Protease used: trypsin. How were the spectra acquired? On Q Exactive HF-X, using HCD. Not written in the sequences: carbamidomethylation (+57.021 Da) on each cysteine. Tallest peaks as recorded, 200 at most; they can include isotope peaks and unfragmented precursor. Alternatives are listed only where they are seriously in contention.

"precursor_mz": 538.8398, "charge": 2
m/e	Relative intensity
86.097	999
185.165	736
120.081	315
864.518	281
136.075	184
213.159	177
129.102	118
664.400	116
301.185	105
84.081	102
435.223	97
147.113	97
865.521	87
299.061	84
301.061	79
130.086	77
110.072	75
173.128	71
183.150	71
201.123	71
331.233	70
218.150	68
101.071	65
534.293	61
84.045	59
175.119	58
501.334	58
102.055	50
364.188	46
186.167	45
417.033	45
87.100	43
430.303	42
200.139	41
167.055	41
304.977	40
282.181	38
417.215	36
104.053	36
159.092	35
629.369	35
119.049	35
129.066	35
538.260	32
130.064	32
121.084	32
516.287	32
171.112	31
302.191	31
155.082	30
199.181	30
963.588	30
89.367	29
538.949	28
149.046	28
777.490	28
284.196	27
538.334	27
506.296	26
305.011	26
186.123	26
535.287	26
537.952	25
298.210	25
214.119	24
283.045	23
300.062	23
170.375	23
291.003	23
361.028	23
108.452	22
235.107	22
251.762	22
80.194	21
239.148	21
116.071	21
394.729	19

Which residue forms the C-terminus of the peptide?
K, lysine.

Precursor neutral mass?
The expression (m/z − 1.00728) × 2 evaluates to 1075.665 Da.

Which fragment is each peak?
- y1+ +K, 147.113
- y2+ +A, 218.150
- y3+ +L, 331.233
- y4+ +V, 430.303
- y5+ +A, 501.334
- y6+ +Y, 664.400
- y7+ +L, 777.490
- y8+ +S, 864.518
- y9+ +V, 963.588
- b2+ +LV, 213.159
- y1-H2O+, 129.102
- y1-NH3+, 130.086
- y2-H2O+, 200.139
- y2-NH3+, 201.123
- b3-H2O+, 282.181
- b6-H2O+, 629.369
- a2+, 185.165
- internal AV, 171.112
- internal YA, 235.107
- internal AVL, 284.196
- internal SLY, 364.188
- internal SLYA, 435.223
- Imm-K-NH3, 84.081
- Imm-L/I, 86.097
- Imm-Y, 136.075
- Imm-L/I M+1, 87.100
- a2+ M+1, 186.167
- y8+ M+1, 865.521

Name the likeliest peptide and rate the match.
LVSLYAVLAK [confident]

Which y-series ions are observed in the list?
y1, y2, y3, y4, y5, y6, y7, y8 and y9.

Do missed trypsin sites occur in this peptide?
Missed sites: 0.